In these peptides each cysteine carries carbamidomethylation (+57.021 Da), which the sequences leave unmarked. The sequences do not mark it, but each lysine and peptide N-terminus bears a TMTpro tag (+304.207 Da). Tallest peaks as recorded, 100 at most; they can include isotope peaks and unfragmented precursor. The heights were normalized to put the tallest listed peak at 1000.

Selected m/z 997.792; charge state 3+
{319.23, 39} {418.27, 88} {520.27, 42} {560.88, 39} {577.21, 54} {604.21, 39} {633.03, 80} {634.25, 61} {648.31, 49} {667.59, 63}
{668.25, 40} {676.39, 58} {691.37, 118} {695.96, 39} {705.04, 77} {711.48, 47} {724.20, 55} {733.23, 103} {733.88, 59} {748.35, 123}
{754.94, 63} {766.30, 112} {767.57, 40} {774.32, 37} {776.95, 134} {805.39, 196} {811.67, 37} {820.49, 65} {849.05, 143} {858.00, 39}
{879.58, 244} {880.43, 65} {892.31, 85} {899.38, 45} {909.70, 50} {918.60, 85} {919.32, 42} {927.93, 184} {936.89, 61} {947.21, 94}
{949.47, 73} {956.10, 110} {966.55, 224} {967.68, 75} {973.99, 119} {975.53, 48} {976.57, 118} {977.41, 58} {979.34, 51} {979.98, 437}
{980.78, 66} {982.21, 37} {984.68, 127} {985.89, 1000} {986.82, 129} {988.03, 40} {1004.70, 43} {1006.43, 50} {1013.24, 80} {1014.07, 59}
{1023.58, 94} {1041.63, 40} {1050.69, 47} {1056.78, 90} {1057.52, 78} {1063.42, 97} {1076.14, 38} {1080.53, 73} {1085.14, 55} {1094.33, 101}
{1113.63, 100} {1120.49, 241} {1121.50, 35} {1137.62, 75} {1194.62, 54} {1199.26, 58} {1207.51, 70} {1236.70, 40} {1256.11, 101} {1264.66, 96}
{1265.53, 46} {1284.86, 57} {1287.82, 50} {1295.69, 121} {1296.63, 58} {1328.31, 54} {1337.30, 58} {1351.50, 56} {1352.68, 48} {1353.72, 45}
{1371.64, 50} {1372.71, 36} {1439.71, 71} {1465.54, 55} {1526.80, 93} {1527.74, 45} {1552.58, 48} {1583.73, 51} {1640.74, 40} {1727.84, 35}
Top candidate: IGSGFLSGGGGTGSSGGSGSGGGGSGGGGGGGSSGR, almost certain
Chemical formula: C110[13C]7H188N40[15N]2O50 | Share of listed intensity explained: 54% | Backbone bonds with an ion: 26 of 35 | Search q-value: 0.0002 | Source protein: Zinc finger protein 281 (ZNF281, Q9Y2X9) | Position in protein: 3-38 | Organism: Homo sapiens | Precursor neutral mass: 2990.354 Da | Order not shown by the fragments: G2-L6, G31-S33, S34-R36
Annotated peaks:
- 319.23: y3+
- 418.27: b1+
- 520.27: y6+
- 577.21: y7+
- 633.03: y18++
- 676.39: y19++
- 691.37: y9+
- 705.04: y20++
- 733.23: y21++
- 748.35: y10+
- 776.95: y22++
- 805.39: y11+
- 820.49: y23++
- 849.05: y24++
- 879.58: b6+
- 880.43: b6+ 13C
- 892.31: y12+
- 899.38: y25++
- 927.93: y26++
- 949.47: y13+
- 956.10: b21-H2O++
- 966.55: b7+
- 967.68: b7+ 13C
- 984.68: b22-H2O++ or y28++
- 1006.43: y14+
- 1023.58: b8+
- 1050.69: b24++
- 1056.78: y30++
- 1063.42: y15+
- 1080.53: b9+
- 1094.33: b25++
- 1113.63: y31++ or b26-H2O++
- 1120.49: y16+
- 1121.50: y16+ 13C
- 1137.62: b10+
- 1194.62: b11+
- 1207.51: y17+
- 1236.70: b30++
- 1256.11: b31-H2O++
- 1264.66: y18+
- 1265.53: y18+ 13C
- 1295.69: b12+
- 1296.63: b12+ 13C
- 1337.30: b33++
- 1351.50: y19+
- 1371.64: b34-H2O++
- 1439.71: b14+
- 1465.54: y21+
- 1526.80: b15+
- 1527.74: b15+ 13C
- 1552.58: y22+
- 1583.73: b16+
- 1640.74: b17+
- 1727.84: b18+

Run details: Source species: Homo sapiens. Sample details: strain: HEK293A; material: cells; extract: streptavidin pulldown of biotinylated proteins; multiplexed conditions: Galphaq(Q209L)-TurboID, Galphaq(wild type)-TurboID, TurboID-CaaX control. The digesting enzyme was trypsin. Tandem mass spectra were obtained on Orbitrap Fusion by means of CID fragmentation. The fragment scans are low resolution (about ±0.5 m/z).